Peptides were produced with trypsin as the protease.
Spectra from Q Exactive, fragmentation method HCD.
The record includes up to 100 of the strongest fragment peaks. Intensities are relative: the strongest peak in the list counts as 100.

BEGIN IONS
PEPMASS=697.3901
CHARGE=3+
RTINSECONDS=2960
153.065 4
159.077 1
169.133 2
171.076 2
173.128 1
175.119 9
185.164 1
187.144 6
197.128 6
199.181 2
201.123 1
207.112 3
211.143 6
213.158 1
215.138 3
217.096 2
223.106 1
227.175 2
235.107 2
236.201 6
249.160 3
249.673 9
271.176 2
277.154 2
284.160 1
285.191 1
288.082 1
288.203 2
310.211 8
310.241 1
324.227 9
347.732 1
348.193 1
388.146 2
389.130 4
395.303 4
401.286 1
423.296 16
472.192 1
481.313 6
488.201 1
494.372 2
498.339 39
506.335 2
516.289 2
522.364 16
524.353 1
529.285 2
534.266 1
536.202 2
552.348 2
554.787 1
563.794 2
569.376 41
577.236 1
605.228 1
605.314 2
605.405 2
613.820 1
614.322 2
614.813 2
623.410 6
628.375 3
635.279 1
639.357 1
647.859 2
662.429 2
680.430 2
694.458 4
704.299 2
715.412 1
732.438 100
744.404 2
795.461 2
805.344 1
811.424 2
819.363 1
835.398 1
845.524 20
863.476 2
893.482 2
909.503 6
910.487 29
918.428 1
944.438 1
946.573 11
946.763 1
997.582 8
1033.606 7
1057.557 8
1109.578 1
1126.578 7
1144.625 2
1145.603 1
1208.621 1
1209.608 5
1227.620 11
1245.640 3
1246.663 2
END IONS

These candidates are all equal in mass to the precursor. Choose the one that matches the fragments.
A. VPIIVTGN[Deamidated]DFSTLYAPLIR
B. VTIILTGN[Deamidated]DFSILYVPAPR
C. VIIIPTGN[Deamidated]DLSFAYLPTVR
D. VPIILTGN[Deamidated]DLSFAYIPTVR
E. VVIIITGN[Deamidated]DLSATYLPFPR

A; VPIIVTGN[Deamidated]DFSTLYAPLIR. The b and y ions that match come to 21 for A, 3 for B, 3 for C, 5 for D and 3 for E.

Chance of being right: 98%
Ion assignments: y1 175.119; y2 288.203; y3 401.286; y4 498.339; y4 2+ 249.673; y5 569.376; y5 2+ 285.191; y6 732.438; y7 845.524; y8 946.573; y9 1033.606; b2 197.128; b3 310.211; b4 423.296; b5 522.364; b6 623.410; b7 680.430; b8 795.461; b9 910.487; b10 1057.557; b12 1245.640; y2-NH3 271.176; y4-NH3 481.313; y5-NH3 552.348; y6-NH3 715.412; b6-H2O 605.405; b11-H2O 1126.578; b12-H2O 1227.620; a2 169.133; a4 395.303; a5 494.372; internal-TG 159.077; internal-VT-CO 173.128; internal-IV-CO 185.164; internal-TL-CO 187.144; internal-II-CO 199.181; internal-VT 201.123; internal-FS-CO 207.112; internal-PI 211.143; internal-IV 213.158; internal-TL 215.138; internal-FS-H2O 217.096; internal-II 227.175; internal-FS 235.107; internal-LY-CO 249.160; internal-LY 277.154; internal-GN[Deamidated]D 288.082; internal-PII 324.227; internal-LYA 348.193; internal-TGN[Deamidated]D 389.130